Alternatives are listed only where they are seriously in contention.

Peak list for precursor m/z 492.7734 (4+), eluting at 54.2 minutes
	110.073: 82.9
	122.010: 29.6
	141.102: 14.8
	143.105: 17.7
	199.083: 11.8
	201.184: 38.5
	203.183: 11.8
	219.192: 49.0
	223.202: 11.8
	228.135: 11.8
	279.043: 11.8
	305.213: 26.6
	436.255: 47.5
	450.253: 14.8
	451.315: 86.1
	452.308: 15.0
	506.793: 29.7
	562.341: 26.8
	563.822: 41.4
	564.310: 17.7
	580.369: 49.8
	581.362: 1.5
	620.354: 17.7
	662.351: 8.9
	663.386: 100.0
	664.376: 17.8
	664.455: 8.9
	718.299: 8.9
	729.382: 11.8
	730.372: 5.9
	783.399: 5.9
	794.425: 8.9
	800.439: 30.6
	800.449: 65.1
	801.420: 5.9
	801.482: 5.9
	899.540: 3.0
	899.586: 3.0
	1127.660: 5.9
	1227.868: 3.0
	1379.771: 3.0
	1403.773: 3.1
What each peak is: 451.315 [y(1)], 580.369 [y(2)], 436.255 [b(1)], 663.386 [b(3)], 800.439 [b(4)], 450.253 [b(5)++], 506.793 [b(6)++], 563.822 [b(7)++], 620.354 [b(8)++], 562.341 [y(2)-H2O], 783.399 [b(4)-NH3], 228.135 [internal LN], 110.073 [immonium H], 305.213 [intact tag]
Peptide matches:
1. [iTRAQ8plex]-MLNHVLNIC[Methylthio]EK[iTRAQ8plex], probability 99%
Formula: C71[13C]14H146N22[15N]2O22S3
Calculated mass: 1967.0616 Da
Explained intensity: 59%
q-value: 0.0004
Precursor neutral mass: 1967.064 Da
Residues whose order the peaks leave open: L2-N3

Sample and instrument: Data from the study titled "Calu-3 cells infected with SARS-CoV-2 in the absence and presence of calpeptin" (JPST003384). Organism: Homo sapiens. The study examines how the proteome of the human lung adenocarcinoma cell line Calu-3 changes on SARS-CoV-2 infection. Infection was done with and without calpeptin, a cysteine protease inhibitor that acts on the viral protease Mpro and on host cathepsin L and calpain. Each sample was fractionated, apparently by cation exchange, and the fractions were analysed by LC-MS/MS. Sample details: strain: Calu-3; material: cells. Digestion: trypsin. Measurements were performed with TripleTOF 5600 as the instrument.